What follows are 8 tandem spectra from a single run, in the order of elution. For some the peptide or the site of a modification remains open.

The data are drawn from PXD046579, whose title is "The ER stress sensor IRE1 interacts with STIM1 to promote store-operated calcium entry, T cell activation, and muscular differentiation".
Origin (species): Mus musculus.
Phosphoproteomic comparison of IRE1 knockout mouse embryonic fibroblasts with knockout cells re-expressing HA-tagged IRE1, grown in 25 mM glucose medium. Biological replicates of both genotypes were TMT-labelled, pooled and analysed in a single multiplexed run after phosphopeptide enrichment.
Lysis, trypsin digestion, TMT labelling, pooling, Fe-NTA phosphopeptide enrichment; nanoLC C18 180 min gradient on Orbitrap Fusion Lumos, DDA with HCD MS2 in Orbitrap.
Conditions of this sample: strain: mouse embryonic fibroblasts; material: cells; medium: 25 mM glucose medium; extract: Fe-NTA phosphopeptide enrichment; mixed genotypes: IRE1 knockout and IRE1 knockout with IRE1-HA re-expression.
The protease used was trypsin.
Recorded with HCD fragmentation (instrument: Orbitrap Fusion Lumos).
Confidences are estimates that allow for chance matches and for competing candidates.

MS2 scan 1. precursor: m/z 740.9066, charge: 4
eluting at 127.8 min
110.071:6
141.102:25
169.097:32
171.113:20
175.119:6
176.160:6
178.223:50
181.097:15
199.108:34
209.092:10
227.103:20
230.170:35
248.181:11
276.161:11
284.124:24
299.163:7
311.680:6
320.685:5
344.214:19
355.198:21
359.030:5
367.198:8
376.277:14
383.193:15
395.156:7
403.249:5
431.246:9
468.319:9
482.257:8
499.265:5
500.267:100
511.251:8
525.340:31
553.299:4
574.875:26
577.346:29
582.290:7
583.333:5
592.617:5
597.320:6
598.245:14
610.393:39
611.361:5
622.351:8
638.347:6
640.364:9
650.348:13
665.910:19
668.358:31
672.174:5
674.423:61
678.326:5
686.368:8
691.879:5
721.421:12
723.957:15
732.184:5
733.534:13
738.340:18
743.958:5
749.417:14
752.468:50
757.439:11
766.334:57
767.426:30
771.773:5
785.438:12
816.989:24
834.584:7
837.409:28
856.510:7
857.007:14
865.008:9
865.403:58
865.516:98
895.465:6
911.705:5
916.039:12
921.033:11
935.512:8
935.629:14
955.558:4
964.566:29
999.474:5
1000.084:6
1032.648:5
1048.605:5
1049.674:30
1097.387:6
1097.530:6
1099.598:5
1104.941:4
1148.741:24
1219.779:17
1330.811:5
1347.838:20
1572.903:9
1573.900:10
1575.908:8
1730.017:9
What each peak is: 500.27: b3-98, 865.52: y12^2, 674.42: y8^2, 865.40: b6, 766.33: b5, 752.47: y10^2, 610.39: y7^2, 230.17: tag ion, 199.11: internal PT, 169.10: internal PA, 668.36: b5-98, 525.34: y5^2, 1049.67: y5, 767.43: b6-98, 964.57: y14^2, 577.35: y12^3, 837.41: a6, 574.88: y6^2, 141.10: internal PA-28, 284.12: internal PEG, 1148.74: y6, 816.99: y11^2, 171.11: internal AV, 1347.84: y8, 227.10: internal PE, 344.21: b1, 665.91: y8-17^2, 738.34: a5, 1219.78: y7, 383.19: internal PEGV, 181.10: internal PT-18, 723.96: y9^2, 935.63: y4, 376.28: y1, 598.25: b3, 857.01: y12-17^2, 733.53: y2, 916.04: y13^2, 209.09: internal PE-18, 468.32: y4^2, 1730.02: y12, 431.25: b2, 367.20: internal PAPT, 935.51: b8-98, 511.25: internal PEGVQ, 856.51: y12-18^2, 582.29: internal PEGVQA, 834.58: y3, 1000.08: y15^2, 597.32: b4-98, 1048.61: y16^2, 1032.65: y5-17, 1330.81: y8-17, 403.25: a2, 743.96: y10-17^2, 955.56: y14-18^2
Potential peptides:
- (+229.16)-NSS(+79.97)PAVPAPTPEGVQAVNTTK(+229.16)K(+229.16) (95%)
Mass error: -0.5 ppm | Bond coverage: 20 of 21

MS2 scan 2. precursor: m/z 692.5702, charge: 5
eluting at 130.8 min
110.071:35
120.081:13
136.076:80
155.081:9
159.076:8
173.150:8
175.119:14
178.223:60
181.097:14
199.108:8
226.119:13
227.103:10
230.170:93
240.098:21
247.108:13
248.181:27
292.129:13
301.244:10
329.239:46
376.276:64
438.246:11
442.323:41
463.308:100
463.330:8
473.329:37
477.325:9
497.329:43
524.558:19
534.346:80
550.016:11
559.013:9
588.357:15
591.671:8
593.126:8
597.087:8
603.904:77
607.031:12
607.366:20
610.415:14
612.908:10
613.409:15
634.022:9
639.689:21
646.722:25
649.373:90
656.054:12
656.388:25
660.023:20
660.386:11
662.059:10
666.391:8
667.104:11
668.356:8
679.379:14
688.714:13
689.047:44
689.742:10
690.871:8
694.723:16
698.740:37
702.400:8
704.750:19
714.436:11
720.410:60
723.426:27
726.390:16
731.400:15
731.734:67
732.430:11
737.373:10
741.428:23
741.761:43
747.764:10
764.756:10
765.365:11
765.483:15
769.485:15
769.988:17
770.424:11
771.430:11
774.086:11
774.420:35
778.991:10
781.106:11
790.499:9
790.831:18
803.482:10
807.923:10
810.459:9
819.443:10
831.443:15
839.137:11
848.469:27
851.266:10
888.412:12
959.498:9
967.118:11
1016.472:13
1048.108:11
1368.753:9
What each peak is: 463.31: y2, 230.17: tag ion, 649.37: y4, 136.08: Imm-Y, 534.35: y3, 603.90: b8-98^2, 376.28: y1, 720.41: y5, 329.24: b1, 442.32: b2, 110.07: Imm-H, 848.47: y6, 741.43: b10-17^2, 639.69: b14^3, 769.99: b11-98^2 isotope, 769.49: b11-98^2, 731.40: b16^3, 831.44: y6-17, 610.42: b4, 120.08: Imm-F, 688.71: b15^3, 292.13: internal QY, 774.09: b17^3, 301.24: a1, 959.50: y7-17, 159.08: internal AS, 591.67: b12^3, 702.40: y5-18
Potential peptides:
- (+229.16)-VIPALGK(+229.16)S(+79.97)PPHHSGFQQYQQADASK(+229.16) (98%)
Mass error: +0.9 ppm | Bond coverage: 14 of 24

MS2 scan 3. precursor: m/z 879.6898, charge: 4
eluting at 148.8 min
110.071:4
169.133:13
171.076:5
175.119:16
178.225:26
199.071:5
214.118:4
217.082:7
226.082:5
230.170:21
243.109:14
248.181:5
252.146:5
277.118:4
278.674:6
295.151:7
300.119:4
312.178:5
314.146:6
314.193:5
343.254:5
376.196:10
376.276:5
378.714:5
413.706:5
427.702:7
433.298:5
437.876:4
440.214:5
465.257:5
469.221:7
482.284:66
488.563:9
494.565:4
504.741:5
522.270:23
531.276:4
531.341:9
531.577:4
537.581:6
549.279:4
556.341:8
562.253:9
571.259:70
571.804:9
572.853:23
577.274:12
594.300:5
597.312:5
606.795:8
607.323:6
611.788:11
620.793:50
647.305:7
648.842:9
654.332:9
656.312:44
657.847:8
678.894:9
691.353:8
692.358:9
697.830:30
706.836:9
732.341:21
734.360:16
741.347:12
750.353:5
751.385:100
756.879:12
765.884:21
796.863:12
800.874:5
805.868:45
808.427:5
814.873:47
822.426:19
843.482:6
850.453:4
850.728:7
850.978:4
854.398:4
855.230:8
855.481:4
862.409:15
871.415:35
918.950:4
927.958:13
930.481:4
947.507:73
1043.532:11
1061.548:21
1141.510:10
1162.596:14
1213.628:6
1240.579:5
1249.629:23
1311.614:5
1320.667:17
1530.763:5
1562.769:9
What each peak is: 751.39: y7, 947.51: y9, 571.26: b8^2, 482.28: y4, 620.79: b9^2, 814.87: b13^2, 805.87: b13-18^2, 656.31: b10^2, 871.42: b14^2, 697.83: b11-18^2, 522.27: b8-98^2, 1249.63: y12, 765.88: b13-98^2, 230.17: tag ion, 1061.55: y10, 822.43: b14-98^2, 1320.67: y13, 175.12: y1, 734.36: y7-17, 862.41: b14-18^2, 1162.60: y11, 243.11: internal NQ, 927.96: b15^2, 741.35: b12-18^2, 577.27: internal PGDGLH, 611.79: b9-18^2, 1043.53: b8-98, 1141.51: b8, 376.20: y7^2, 1562.77: y15, 654.33: y6, 571.80: b9-98^2, 562.25: b8-18^2, 706.84: b11^2, 556.34: b3-98, 657.85: b11-98^2, 469.22: b6-18^2, 647.31: b10-18^2, 217.08: internal SE, 295.15: y2-17, 427.70: b5^2, 314.15: internal NQA, 607.32: b10-98^2, 1213.63: b10-98, 278.67: b3-98^2, 1240.58: b9, 312.18: y2, 1311.61: b10, 314.19: b4-98^2, 504.74: b7-18^2, 199.07: internal SE-18, 440.21: internal PGDGL, 378.71: b5-98^2, 465.26: y4-17, 750.35: b12^2, 597.31: y5, 1530.76: b13-98, 110.07: Imm-H, 930.48: y9-17, 531.28: y10^2, 214.12: internal VN, 850.45: y8, 918.95: b15-18^2, 854.40: b5
Potential peptides:
- (+229.16)-RTS(+79.97)AETADVATSELLVNQASTNPVPGDGLHR (65%)
- (+229.16)-RT(+79.97)SAETADVATSELLVNQASTNPVPGDGLHR (30%)

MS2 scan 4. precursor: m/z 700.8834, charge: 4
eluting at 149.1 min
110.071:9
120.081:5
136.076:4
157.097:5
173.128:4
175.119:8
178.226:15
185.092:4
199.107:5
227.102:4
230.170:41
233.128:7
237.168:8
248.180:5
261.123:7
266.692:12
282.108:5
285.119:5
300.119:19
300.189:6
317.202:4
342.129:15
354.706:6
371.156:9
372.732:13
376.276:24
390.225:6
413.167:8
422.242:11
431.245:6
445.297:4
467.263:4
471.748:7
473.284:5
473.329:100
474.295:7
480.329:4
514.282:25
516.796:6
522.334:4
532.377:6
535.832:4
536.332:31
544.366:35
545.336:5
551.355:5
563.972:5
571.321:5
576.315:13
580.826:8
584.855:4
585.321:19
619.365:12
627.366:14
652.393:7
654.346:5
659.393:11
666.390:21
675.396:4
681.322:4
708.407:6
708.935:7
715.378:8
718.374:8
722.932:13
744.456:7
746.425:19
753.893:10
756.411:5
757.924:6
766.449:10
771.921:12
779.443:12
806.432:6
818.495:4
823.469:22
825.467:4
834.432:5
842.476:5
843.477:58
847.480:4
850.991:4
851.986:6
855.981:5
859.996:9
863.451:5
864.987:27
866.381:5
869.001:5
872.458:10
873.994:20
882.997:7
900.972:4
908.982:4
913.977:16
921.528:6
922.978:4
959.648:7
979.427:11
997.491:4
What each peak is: 473.33: y2, 843.48: y6, 230.17: tag ion, 544.37: y3, 536.33: b6-98^2, 514.28: b3-98, 376.28: y1, 823.47: b11-98^2, 666.39: b8-98^2, 873.99: b12-98^2, 746.43: y5, 585.32: b6^2, 300.12: internal PSD, 913.98: b12-18^2, 627.37: b4-98, 576.32: b6-18^2, 722.93: b9-98^2, 771.92: b9^2, 659.39: y4, 422.24: y6^2, 872.46: b11^2, 766.45: b10-98^2, 371.16: internal PSDA, 715.38: b8^2, 237.17: y2^2, 233.13: internal PY-28, 261.12: internal PY, 806.43: b10-18^2, 431.25: b2, 157.10: internal PS-28, 282.11: internal PSD-18, 863.45: b11-18^2, 185.09: internal PS, 445.30: internal SK(+229.16), 825.47: y6-18, 317.20: b1, 922.98: b12^2, 136.08: Imm-Y, 584.86: b7-98^2
Potential peptides:
- (+229.16)-SNT(+79.97)ISK(+229.16)PYISNTLPSDAPK(+229.16) (85%)
- (+229.16)-SNTIS(+79.97)K(+229.16)PYISNTLPSDAPK(+229.16) (10%)
Mass error: +0.6 ppm | Bond coverage: 13 of 18

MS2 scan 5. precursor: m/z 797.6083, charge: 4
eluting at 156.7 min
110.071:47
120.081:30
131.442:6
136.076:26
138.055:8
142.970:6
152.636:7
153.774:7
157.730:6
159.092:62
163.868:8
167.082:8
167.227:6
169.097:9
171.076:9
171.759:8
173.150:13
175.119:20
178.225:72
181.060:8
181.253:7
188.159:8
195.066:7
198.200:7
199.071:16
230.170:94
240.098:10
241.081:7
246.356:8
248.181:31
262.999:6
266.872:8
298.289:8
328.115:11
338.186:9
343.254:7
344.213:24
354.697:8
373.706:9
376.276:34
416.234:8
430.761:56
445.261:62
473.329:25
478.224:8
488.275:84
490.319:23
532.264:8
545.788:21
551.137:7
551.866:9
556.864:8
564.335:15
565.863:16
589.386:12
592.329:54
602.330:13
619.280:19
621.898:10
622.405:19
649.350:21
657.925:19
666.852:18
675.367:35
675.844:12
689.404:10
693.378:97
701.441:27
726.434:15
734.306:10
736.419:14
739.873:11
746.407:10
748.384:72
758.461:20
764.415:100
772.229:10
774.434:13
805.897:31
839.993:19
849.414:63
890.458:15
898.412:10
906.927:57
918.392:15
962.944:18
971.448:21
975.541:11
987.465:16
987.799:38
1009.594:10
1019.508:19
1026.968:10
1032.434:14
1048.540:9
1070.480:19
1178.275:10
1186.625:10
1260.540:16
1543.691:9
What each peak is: 764.42: b5, 693.38: b4, 230.17: tag ion, 488.28: y6^2, 748.38: y10^2, 849.41: y12^2, 159.09: Imm-W, 445.26: b2, 906.93: y13^2, 430.76: y5^2, 592.33: b3, 675.37: b4-18, 376.28: y1, 805.90: y11^2, 120.08: Imm-F, 136.08: Imm-Y, 344.21: b1, 490.32: y2, 545.79: y7^2, 971.45: y14^2, 1070.48: y16-98^2, 1019.51: b7-98, 962.94: y14-17^2, 666.85: y9^2, 564.34: a3, 736.42: a5, 602.33: y8^2, 589.39: y3, 739.87: y10-17^2, 975.54: y6, 1186.63: y8-17, 898.41: y13-17^2, 1026.97: y15-18^2, 746.41: b5-18
Potential peptides:
- (+229.16)-NTFTAWS(+79.97)EEDSDYEIDDRDVNK(+229.16) (99%)
Mass error: -1.0 ppm | Bond coverage: 18 of 21

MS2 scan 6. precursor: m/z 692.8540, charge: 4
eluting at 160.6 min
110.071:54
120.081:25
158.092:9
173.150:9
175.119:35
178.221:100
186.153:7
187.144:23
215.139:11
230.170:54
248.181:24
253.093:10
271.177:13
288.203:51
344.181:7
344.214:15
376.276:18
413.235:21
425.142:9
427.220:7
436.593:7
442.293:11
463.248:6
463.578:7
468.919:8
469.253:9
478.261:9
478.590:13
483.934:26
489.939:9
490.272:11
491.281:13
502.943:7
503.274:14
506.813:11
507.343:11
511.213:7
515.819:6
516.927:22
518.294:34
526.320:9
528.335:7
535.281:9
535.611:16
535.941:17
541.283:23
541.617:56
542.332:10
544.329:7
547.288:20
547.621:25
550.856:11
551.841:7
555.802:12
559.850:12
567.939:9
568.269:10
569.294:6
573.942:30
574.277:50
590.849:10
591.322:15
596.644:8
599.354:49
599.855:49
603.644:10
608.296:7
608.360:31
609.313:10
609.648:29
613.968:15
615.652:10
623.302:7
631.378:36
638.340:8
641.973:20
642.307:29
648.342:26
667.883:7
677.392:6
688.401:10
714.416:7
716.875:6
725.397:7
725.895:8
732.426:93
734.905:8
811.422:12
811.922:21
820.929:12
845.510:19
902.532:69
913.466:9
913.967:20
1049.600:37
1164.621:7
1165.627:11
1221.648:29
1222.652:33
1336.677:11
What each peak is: 732.43: y6, 902.53: y8, 230.17: tag ion, 110.07: Imm-H, 288.20: y2, 574.28: b11^3 isotope, 599.86: b7-98^2 isotope, 599.35: b7-98^2, 1049.60: y9, 631.38: y5, 175.12: y1, 518.29: y4, 1222.65: y11 isotope, 573.94: b11^3, 642.31: b13^3 isotope, 1221.65: y11, 648.34: b7^2, 120.08: Imm-F, 187.14: internal IT-28, 413.24: b2-98, 811.92: b11-98^2 isotope, 547.29: b5-17^2, 641.97: b13^3, 845.51: y7, 344.21: b1, 591.32: b6^2, 491.28: b4^2, 271.18: y2-17, 555.80: b5^2, 811.42: b11-98^2, 442.29: b4-98^2, 215.14: internal IT, 506.81: b5-98^2, 1336.68: y12, 542.33: b6-98^2, 253.09: internal HD, 526.32: b3-98, 158.09: y1-17, 425.14: internal HDGD, 913.47: b13-98^2, 725.90: b9-98^2 isotope, 344.18: internal LTE, 1164.62: y10, 667.88: b8-98^2, 725.40: b9-98^2, 714.42: y6-18, 511.21: b2, 716.88: b8^2
Potential peptides:
- (+229.16)-NS(+79.97)LK(+229.16)EANHDGDFGITLTELR (99%)
Mass error: -2.8 ppm | Bond coverage: 17 of 19

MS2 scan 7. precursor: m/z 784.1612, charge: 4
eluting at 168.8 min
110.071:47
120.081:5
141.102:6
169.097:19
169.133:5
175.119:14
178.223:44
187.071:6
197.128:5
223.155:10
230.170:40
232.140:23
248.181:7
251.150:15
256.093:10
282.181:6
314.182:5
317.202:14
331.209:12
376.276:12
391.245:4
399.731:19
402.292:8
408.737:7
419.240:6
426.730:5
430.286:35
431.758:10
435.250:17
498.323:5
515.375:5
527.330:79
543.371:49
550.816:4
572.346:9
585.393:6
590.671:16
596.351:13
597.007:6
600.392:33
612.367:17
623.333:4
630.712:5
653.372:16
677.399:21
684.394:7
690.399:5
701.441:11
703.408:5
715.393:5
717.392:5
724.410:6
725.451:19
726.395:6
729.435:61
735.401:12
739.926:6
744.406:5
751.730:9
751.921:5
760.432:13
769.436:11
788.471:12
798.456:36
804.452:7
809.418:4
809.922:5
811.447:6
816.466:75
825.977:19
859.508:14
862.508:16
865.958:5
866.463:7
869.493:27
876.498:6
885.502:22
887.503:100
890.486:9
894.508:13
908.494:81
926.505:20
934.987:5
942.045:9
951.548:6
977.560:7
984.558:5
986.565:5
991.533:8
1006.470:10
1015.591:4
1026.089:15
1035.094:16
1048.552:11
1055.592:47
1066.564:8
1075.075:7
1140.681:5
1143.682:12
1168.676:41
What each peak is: 887.50: b7, 908.49: y9-98, 527.33: y5, 816.47: b6, 729.44: b5, 543.37: b3, 110.07: Imm-H, 1055.59: b9, 1168.68: b10, 230.17: tag ion, 798.46: b6-18, 430.29: b2, 600.39: b4, 869.49: b7-18, 232.14: y2, 169.10: internal AP, 653.37: b11^2, 251.15: internal LH, 317.20: b1, 175.12: y1, 859.51: a7, 596.35: y6-98, 331.21: y3, 788.47: a6, 701.44: a5, 223.16: internal LH-28, 1006.47: y9, 402.29: a2, 866.46: y14-98^2 isotope, 1075.08: y18-98^2, 141.10: internal AP-28, 187.07: internal GE, 419.24: internal PALH, 811.45: y8-98, 585.39: internal LNK(+229.16), 282.18: internal PAL, 724.41: y7-98, 630.71: b14^3, 515.38: a3, 984.56: b8, 809.92: y13-98^2 isotope, 865.96: y14-98^2, 1140.68: a10, 169.13: internal PV-28, 314.18: y3-17, 197.13: internal PV, 809.42: y13-98^2, 1015.59: b16-98^2
Potential peptides:
- (+229.16)-SLLGESAPALHLNK(+229.16)GT(+79.97)PSQS(+79.97)PVVGR (98%)
Mass error: +0.6 ppm | Bond coverage: 17 of 24

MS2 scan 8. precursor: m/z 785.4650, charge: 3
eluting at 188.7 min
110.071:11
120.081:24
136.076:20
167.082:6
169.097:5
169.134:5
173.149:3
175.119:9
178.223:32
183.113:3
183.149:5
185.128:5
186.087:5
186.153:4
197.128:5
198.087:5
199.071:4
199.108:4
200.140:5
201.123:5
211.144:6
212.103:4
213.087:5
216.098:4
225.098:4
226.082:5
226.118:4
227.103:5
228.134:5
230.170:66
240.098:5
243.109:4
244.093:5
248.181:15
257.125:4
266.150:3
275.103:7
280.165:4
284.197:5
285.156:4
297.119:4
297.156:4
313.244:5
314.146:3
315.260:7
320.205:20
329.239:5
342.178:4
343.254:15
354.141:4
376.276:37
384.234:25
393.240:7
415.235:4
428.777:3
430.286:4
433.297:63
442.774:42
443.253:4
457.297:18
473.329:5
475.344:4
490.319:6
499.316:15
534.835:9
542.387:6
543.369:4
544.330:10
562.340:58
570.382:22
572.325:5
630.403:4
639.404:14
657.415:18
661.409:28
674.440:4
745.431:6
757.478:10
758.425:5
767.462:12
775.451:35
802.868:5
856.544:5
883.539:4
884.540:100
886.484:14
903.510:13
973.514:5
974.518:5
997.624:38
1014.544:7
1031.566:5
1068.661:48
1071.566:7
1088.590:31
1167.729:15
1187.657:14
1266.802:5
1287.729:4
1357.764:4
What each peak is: 884.54: b6, 230.17: tag ion, 433.30: y2, 562.34: y3, 1068.66: b8, 997.62: b7, 376.28: y1, 775.45: y5, 1088.59: y8, 661.41: y4, 570.38: b3, 657.42: b4, 457.30: b2, 1167.73: b9, 343.25: b1, 886.48: y6-17, 639.40: b4-18, 1187.66: y9, 903.51: y6, 767.46: b5-18, 544.33: y3-18, 315.26: a1, 1071.57: y8-17, 1014.54: y7-17, 542.39: a3, 856.54: a6, 186.09: internal GQ, 1031.57: y7, 198.09: internal SQ-18, 758.43: y5-17, 185.13: internal IA, 200.14: internal NI-28, 284.20: internal VIA, 228.13: internal NI, 201.12: internal IS, 1266.80: b10, 285.16: internal VGQ, 342.18: internal QNV, 216.10: internal SQ, 443.25: y6-18^2, 1357.76: y11, 257.13: internal QQ, 243.11: internal QN, 183.11: internal IS-18, 314.15: internal GQQ
Potential peptides:
- (+229.16)-INISQVIAVVGQQNVEGK(+229.16) (99%)
Mass error: -0.1 ppm | Bond coverage: 16 of 17